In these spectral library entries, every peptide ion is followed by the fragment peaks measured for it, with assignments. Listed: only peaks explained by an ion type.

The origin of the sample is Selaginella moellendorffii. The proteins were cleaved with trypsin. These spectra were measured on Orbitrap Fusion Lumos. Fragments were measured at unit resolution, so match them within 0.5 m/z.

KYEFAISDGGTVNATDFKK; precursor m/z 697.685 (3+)
422.43   78 y3
569.65   203 y11++
638.54   161 y5
752.60   319 b6
753.66   172 b6 M+1
762.72   159 y15++
823.60   411 y7
824.54   198 y7 M+1
836.38   256 y16++
900.85   332 y17++
922.80   79 y8
954.62   152 b8
982.42   999 y18++
1137.81   88 y11
Chance of being right: 99%